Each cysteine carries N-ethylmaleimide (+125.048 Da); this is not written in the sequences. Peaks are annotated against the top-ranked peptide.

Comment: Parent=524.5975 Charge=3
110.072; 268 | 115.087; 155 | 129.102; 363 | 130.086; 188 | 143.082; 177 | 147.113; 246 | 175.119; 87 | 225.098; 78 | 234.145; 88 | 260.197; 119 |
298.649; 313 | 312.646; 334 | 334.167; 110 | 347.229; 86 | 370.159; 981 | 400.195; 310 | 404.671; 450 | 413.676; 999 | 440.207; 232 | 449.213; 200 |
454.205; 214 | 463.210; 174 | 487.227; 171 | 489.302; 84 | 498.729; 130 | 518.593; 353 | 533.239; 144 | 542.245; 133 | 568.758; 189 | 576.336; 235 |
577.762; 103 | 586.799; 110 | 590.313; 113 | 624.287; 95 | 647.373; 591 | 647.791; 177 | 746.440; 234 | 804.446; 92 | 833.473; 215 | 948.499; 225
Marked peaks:
110.072,imm H
115.087,internal AA-CO
129.102,y1-H2O
130.086,y1-NH3
143.082,internal AA
147.113,y1
225.098,internal SH
260.197,y2
312.646,b5 2+
347.229,y3
370.159,b6 2+
400.195,b3
404.671,b7-H2O 2+
413.676,b7 2+
454.205,b8-H2O 2+
463.210,b8 2+
487.227,b4
489.302,y5
498.729,b9 2+
518.593,precursor-H2O 3+
533.239,b10-H2O 2+
542.245,b10 2+
568.758,b11-H2O 2+
576.336,y6
577.762,b11 2+
586.799,y12 2+
624.287,b5
647.373,y7
647.791,b13-H2O 2+
746.440,y8
833.473,y9
948.499,y10
Suggested sequence: RQDSHDSVASAASLK [almost certain]
Elemental formula: C63H106N22O25
Precursor mass error: +0.5 ppm
Explained intensity: 87%
Cleavages seen: 12 of 14
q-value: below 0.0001

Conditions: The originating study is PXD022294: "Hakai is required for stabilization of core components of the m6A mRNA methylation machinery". Taxonomy: Drosophila melanogaster. Sample conditions: strain: S2R+; material: cells; genotype: control knockdown (lacZ dsRNA). enzyme=trypsin. Fragmentation by HCD; spectra measured on Q Exactive Plus.